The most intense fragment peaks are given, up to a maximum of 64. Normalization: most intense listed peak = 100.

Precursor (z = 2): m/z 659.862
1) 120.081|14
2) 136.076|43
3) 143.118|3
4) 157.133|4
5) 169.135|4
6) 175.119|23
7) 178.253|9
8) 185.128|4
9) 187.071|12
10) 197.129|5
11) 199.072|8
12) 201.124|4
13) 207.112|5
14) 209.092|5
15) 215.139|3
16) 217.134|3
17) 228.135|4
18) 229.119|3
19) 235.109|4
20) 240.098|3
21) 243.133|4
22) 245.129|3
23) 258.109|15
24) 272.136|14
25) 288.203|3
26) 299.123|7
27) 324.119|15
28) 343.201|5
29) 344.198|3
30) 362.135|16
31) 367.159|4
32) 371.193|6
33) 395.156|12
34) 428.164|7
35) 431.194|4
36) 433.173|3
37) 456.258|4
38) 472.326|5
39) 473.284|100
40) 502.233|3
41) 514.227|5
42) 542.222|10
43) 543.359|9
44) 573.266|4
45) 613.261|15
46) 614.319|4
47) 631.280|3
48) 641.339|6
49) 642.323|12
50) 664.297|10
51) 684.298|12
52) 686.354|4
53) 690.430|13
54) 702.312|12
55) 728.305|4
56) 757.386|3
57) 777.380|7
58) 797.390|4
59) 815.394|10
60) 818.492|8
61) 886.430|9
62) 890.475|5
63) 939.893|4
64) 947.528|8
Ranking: {"[Gln->pyro-Glu]-QFIEQFAALLR": "almost certain, 99%"}
Modifications: cyclisation to pyroglutamate on the N-terminus | Order not fixed by the main ion series: Q1-I3, A8-L9
Annotation:
1) 120.081|14 "Imm-F"
2) 136.076|43 "?"
3) 143.118|3 "?"
4) 157.133|4 "?"
5) 169.135|4 "?"
6) 175.119|23 "y(1)"
7) 178.253|9 "?"
8) 185.128|4 "?"
9) 187.071|12 "?"
10) 197.129|5 "?"
11) 199.072|8 "?"
12) 201.124|4 "?"
13) 207.112|5 "?"
14) 209.092|5 "?"
15) 215.139|3 "?"
16) 217.134|3 "?"
17) 228.135|4 "?"
18) 229.119|3 "?"
19) 235.109|4 "?"
20) 240.098|3 "?"
21) 243.133|4 "?"
22) 245.129|3 "?"
23) 258.109|15 "?"
24) 272.136|14 "?"
25) 288.203|3 "y(2)"
26) 299.123|7 "?"
27) 324.119|15 "?"
28) 343.201|5 "?"
29) 344.198|3 "a(3)"
30) 362.135|16 "?"
31) 367.159|4 "?"
32) 371.193|6 "?"
33) 395.156|12 "?"
34) 428.164|7 "?"
35) 431.194|4 "?"
36) 433.173|3 "?"
37) 456.258|4 "?"
38) 472.326|5 "y(4)"
39) 473.284|100 "?"
40) 502.233|3 "?"
41) 514.227|5 "?"
42) 542.222|10 "?"
43) 543.359|9 "y(5)"
44) 573.266|4 "?"
45) 613.261|15 "?"
46) 614.319|4 "?"
47) 631.280|3 "?"
48) 641.339|6 "?"
49) 642.323|12 "?"
50) 664.297|10 "?"
51) 684.298|12 "?"
52) 686.354|4 "?"
53) 690.430|13 "y(6)"
54) 702.312|12 "?"
55) 728.305|4 "?"
56) 757.386|3 "?"
57) 777.380|7 "?"
58) 797.390|4 "?"
59) 815.394|10 "?"
60) 818.492|8 "y(7)"
61) 886.430|9 "?"
62) 890.475|5 "?"
63) 939.893|4 "?"
64) 947.528|8 "y(8)"

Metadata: The sample material stems from Moorella thermoacetica ATCC 39073. Proteins were proteolysed with trypsin. MS instrument: Orbitrap Fusion Lumos | fragmentation: HCD.